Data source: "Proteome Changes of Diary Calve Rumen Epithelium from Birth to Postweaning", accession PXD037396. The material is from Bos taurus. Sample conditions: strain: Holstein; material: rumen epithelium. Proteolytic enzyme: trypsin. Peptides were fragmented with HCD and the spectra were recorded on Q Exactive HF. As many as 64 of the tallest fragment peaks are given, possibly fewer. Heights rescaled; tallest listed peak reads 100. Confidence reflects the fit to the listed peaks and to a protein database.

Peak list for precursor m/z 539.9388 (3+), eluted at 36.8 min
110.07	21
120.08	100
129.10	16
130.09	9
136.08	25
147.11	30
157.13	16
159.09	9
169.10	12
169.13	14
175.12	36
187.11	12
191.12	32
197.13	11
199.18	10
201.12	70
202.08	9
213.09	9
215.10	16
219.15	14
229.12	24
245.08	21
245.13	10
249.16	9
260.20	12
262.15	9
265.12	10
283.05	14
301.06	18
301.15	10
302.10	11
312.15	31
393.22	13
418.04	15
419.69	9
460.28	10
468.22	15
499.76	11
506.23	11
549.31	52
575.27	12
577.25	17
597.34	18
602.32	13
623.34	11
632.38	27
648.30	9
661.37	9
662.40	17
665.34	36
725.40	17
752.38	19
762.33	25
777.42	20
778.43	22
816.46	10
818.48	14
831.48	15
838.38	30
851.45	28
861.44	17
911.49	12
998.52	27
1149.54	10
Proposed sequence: VDEYLSWQHTALR (very high, 99%)
Mods: none; Theoretical neutral mass: 1616.7947 Da; Error: -0.1 ppm; Matched intensity: 17%; Cleavages seen: 7 of 12; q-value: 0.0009; Order not shown by the fragments: V1-D2, E3-L5, T10-L12
Peak assignments:
mz,ion
110.07,imm(H)
136.08,imm(Y)
159.09,imm(W)
175.12,y1
187.11,a2
215.10,b2
460.28,y4
499.76,y8²⁺
597.34,y5
725.40,y6
911.49,y7
998.52,y8